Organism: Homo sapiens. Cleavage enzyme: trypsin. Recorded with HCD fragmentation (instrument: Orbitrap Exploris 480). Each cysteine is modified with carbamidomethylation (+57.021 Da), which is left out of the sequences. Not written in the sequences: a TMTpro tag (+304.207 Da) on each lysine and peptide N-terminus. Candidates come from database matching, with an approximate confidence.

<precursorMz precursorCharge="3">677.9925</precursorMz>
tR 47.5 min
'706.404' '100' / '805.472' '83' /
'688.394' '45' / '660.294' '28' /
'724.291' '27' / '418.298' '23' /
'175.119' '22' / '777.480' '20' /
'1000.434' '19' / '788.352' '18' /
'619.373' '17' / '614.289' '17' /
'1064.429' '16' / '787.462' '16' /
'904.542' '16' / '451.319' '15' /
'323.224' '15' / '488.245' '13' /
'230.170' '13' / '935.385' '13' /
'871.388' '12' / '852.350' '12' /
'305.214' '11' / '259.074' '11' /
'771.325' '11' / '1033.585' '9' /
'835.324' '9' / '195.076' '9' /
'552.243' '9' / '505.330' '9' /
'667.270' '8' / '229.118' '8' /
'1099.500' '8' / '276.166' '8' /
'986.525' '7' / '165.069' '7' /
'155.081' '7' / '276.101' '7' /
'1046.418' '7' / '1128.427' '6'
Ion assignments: 175.119 -> y1+, 276.166 -> y2+, 552.243 -> y4+, 667.270 -> y5+, 724.291 -> y6+, 852.350 -> y7+, 1128.427 -> y9+, 418.298 -> b1+, 505.330 -> b2+, 619.373 -> b4+, 706.404 -> b5+, 805.472 -> b6+, 904.542 -> b7+, 1033.585 -> b8+, 488.245 -> y4-CH4SO+, 660.294 -> y6-CH4SO+, 788.352 -> y7-CH4SO+, 835.324 -> y7-NH3+, 935.385 -> y8-CH4SO+, 1064.429 -> y9-CH4SO+, 688.394 -> b5-H2O+, 787.462 -> b6-H2O+, 777.480 -> a6+, 229.118 -> int VE, 276.101 -> int M(ox)Q, 305.214 -> cleaved tag
Suggested sequence: ISGGSVVEM(ox)QGDEM(ox)TR
Confidence in the match: high, 99%
Elemental formula: C75[13C]7H139N21[15N]2O32S2
Theoretical neutral mass: 2030.9573 Da
Explained intensity: 78%
Backbone bonds with an ion: 13 of 15
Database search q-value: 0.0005
Source protein: Isocitrate dehydrogenase [NADP] cytoplasmic (IDH1, O75874)
Precursor neutral mass: 2030.956 Da